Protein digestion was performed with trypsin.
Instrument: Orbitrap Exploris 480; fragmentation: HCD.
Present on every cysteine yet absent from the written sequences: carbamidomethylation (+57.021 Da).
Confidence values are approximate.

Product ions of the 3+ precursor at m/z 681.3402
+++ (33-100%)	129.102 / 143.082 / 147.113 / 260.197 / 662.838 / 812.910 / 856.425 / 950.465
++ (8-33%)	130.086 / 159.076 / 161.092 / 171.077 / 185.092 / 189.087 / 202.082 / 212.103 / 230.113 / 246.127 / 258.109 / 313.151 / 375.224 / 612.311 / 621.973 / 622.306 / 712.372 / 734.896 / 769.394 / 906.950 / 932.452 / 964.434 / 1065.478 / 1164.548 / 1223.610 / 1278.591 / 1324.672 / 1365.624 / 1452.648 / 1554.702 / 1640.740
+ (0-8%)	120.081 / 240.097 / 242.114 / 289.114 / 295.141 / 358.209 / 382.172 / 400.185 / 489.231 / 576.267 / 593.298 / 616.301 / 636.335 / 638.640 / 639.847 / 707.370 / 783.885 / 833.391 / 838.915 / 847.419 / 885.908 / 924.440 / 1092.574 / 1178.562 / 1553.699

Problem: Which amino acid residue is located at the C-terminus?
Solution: Lysine, written K.

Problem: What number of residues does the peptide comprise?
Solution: The peptide has 20 residues.

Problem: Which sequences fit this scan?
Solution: AASTSSNVTMTRGAANFDIK
Estimated probability: 0.99
Other possibilities: none close

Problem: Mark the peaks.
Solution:
143.082  b2
260.197  y2
856.425  y16++
147.113  y1
950.465  y18++
812.910  y15++
662.838  y12++
129.102  y1-H2O
906.950  y17++
130.086  y1-NH3
769.394  y14++
230.113  b3
712.372  y13++
161.092  ST-CO internal
212.103  b3-H2O
171.077  ST-H2O internal
189.087  ST internal
1324.672  y12
313.151  b4-H2O
159.076  AS internal
612.311  y11++
1223.610  y11
375.224  y3
202.082  SN internal
847.419  y16-H2O++
636.335  y5
120.081  immonium F
707.370  y6
289.114  SSN internal
400.185  b5-H2O
1092.574  y10

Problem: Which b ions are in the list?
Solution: b2 and b3.

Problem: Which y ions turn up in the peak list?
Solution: y1, y2, y3, y5, y6, y10, y11, y12, y13, y14, y15, y16, y17 and y18.